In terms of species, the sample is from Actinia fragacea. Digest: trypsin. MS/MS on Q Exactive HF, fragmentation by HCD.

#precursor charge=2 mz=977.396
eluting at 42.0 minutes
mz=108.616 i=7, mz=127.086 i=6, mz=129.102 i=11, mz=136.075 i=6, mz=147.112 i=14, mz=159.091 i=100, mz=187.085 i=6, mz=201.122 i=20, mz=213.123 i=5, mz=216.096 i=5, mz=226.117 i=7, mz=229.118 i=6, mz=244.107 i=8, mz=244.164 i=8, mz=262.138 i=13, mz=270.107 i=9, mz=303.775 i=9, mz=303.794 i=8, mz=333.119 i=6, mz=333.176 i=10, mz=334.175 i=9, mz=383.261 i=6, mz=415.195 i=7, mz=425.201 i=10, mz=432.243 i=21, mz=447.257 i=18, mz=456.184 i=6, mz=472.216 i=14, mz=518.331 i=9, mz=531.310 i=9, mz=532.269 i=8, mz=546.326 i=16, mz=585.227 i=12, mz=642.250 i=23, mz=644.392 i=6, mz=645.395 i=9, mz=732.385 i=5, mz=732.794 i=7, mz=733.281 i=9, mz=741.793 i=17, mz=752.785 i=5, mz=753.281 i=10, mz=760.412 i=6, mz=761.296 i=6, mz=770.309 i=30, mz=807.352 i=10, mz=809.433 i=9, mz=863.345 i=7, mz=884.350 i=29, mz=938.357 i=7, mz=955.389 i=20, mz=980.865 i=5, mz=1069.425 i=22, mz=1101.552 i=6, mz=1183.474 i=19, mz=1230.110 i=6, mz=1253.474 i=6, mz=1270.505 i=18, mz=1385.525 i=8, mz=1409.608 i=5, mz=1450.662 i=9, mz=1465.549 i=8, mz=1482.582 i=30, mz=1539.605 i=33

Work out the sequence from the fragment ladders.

Precursor record: m/z 977.396 | charge 2+ | neutral mass 1952.777 Da.

y ions in order from the C-terminus, measured from water plus a proton (19.018):
y1 147.112: +128.094 = K
y2 262.138: +115.026 = D
y3 425.201: +163.063 = Y
y4 585.227: +160.026 = C(+57.02)
y5 642.250: +57.023 = G
y6 770.309: +128.059 = Q
y7 884.350: +114.041 = N
y8 955.389: +71.039 = A
y9 1069.425: +114.036 = N
y10 1183.474: +114.049 = N
y11 1270.505: +87.031 = S
y12 1385.525: +115.020 = D
y13 1482.582: +97.057 = P
y14 1539.605: +57.023 = G
End of the y ladder to MH+: 414.18 = a gap, not read here

b series, reading in from the N-terminus, initial value a proton (1.007):
b2 229.118: +228.111 = a mass that would fit D + L/I, or E + V, or M + P
b3 415.195: +186.077 = W
b4 472.216: +57.021 = G

These singly charged ions give only part of the sequence: <gap 228.111>WGPDSNNANQGC[Carbamidomethyl]YDK.

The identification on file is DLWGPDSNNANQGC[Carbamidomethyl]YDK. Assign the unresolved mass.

Gap 228.111 -> DL (228.111)
The peptide's calculated mass is 1952.796 Da.

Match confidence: very likely
Fragment matches:
| m/z | ion |
|---|---|
| 147.112 | y1 |
| 262.138 | y2 |
| 425.201 | y3 |
| 585.227 | y4 |
| 642.250 | y5 |
| 770.309 | y6 |
| 884.350 | y7 |
| 955.389 | y8 |
| 1069.425 | y9 |
| 1183.474 | y10 |
| 1270.505 | y11 |
| 1385.525 | y12 |
| 1482.582 | y13 |
| 741.793 | y13++ |
| 1539.605 | y14 |
| 863.345 | y15++ |
| 229.118 | b2 |
| 415.195 | b3 |
| 472.216 | b4 |
| 129.102 | y1-H2O |
| 753.281 | y6-NH3 |
| 938.357 | y8-NH3 |
| 1253.474 | y11-NH3 |
| 1465.549 | y13-NH3 |
| 732.794 | y13-H2O++ |
| 733.281 | y13-NH3++ |
| 761.296 | y14-H2O++ |
| 201.122 | a2 |
| 244.107 | WG internal |
| 270.107 | GPD internal |
| 456.184 | WGPD internal |
| 136.075 | imm. Y |
| 159.091 | imm. W |